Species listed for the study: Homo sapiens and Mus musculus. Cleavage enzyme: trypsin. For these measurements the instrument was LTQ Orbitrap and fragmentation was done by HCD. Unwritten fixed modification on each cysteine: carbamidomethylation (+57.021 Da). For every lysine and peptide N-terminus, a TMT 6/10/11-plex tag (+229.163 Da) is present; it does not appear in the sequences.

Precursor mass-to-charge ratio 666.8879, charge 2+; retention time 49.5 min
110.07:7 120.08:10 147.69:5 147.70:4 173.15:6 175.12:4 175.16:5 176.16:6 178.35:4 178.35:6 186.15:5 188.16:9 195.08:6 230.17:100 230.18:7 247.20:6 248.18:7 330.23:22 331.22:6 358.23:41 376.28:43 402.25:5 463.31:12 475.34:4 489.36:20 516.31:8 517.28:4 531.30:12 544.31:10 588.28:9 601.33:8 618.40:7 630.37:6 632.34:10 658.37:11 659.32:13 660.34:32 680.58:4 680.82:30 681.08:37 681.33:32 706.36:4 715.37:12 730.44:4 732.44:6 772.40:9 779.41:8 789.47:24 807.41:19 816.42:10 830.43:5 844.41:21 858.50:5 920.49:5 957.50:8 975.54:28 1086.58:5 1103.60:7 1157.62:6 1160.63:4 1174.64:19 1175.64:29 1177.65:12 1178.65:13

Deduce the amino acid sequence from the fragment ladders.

The 2+ precursor ion, m/z 666.8879, has neutral mass 1331.761 Da.

y ladder (C-terminus first), start = water + proton (19.018):
y1 376.28: +357.26 = K(+229.16)
y2 489.36: +113.08 = L/I
y3 618.40: +129.04 = E
y4 732.44: +114.04 = N
y5 789.47: +57.03 = G
y6 975.54: +186.07 = W
How far from the last y ion to MH+? 357.23 = Q with the terminal +229.16

b ladder as read from the N-terminus, with a proton (1.007) as the base:
b1 358.23: +357.22 = Q with the terminal +229.16
b2 544.31: +186.08 = W
b3 601.33: +57.02 = G
b4 715.37: +114.04 = N
b5 844.41: +129.04 = E
b6 957.50: +113.09 = L/I
From the last b ion to the whole peptide (MH+, less water): 357.26 = K(+229.16)

Peptide match QWGNELK; calc. mass 1331.760 Da. The mass differences alone cannot distinguish L from I.

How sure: 0.99
Marked peaks: 230.17: intact tag; 330.23: a1; 358.23: b1; 376.28: y1; 489.36: y2; 516.31: a2; 544.31: b2; 601.33: b3; 618.40: y3; 658.37: precursor-NH3^2+; 715.37: b4; 732.44: y4; 789.47: y5; 816.42: a5; 844.41: b5; 957.50: b6; 975.54: y6